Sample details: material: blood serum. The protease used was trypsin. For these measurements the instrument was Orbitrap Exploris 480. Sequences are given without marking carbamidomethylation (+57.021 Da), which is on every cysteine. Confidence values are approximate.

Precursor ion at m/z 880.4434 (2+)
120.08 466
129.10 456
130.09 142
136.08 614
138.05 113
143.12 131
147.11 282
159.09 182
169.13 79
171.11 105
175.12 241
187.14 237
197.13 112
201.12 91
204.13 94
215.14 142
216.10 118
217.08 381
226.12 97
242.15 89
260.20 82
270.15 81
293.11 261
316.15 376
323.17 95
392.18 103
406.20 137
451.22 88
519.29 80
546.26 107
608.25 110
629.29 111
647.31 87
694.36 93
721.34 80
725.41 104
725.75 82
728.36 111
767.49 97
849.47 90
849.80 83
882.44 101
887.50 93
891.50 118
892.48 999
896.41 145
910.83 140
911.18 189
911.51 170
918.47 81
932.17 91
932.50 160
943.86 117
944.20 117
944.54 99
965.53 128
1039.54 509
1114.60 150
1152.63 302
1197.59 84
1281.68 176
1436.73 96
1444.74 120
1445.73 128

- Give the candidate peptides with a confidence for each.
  {"TDVYELFPATFQ[Deamidated]TVK": 0.90}

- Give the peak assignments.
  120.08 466 F immonium
129.10 456 y1-18
130.09 142 y1-17
136.08 614 Y immonium
138.05 113 unknown
143.12 131 unknown
147.11 282 y1
159.09 182 unknown
169.13 79 unknown
171.11 105 unknown
175.12 241 unknown
187.14 237 unknown
197.13 112 unknown
201.12 91 int TV
204.13 94 unknown
215.14 142 unknown
216.10 118 unknown
217.08 381 b2
226.12 97 unknown
242.15 89 unknown
260.20 82 unknown
270.15 81 int PAT
293.11 261 int YE
316.15 376 b3
323.17 95 unknown
392.18 103 int VYE
406.20 137 int YEL
451.22 88 unknown
519.29 80 unknown
546.26 107 int PATFQ[Deamidated]
608.25 110 b5
629.29 111 unknown
647.31 87 int PATFQ[Deamidated]T
694.36 93 unknown
721.34 80 b6
725.41 104 unknown
725.75 82 unknown
728.36 111 unknown
767.49 97 unknown
849.47 90 unknown
849.80 83 unknown
882.44 101 unknown
887.50 93 unknown
891.50 118 unknown
892.48 999 y8
896.41 145 unknown
910.83 140 unknown
911.18 189 unknown
911.51 170 unknown
918.47 81 unknown
932.17 91 unknown
932.50 160 unknown
943.86 117 unknown
944.20 117 unknown
944.54 99 unknown
965.53 128 unknown
1039.54 509 y9
1114.60 150 unknown
1152.63 302 y10
1197.59 84 unknown
1281.68 176 y11
1436.73 96 unknown
1444.74 120 y12
1445.73 128 unknown

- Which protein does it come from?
  Hephaestin (cp, A0A8C4EHH6), residues 1024 to 1038.